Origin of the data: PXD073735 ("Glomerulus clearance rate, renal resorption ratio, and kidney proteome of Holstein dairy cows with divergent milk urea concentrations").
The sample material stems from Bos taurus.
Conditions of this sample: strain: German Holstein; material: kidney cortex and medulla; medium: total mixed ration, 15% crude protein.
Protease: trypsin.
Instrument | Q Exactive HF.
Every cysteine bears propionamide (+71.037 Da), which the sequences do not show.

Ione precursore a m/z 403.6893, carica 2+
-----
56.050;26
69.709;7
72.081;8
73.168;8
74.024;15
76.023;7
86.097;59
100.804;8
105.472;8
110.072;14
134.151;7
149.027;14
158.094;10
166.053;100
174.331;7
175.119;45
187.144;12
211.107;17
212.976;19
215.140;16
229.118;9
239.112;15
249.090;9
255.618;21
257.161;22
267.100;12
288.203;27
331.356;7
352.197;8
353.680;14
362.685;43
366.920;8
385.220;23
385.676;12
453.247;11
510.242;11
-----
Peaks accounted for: Imm-L/I 86.097, Imm-H 110.072, y1 166.053, a2 187.144, b2 215.140, y2-H2O 249.090, y2 267.100, b3 352.197, b4 453.247
Peptide candidates: {"LTHTSTM[+15.9949]": 0.98}
Mods: oxidation on M7
Molecular formula: C32H55N9O13S
Theoretical neutral mass: 805.3640 Da
Mass error: +0.1 ppm
Matched intensity: 36%
Bond coverage: 5 of 6
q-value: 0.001
Neutral mass: 805.364 Da
Termini: one end was not made by the enzyme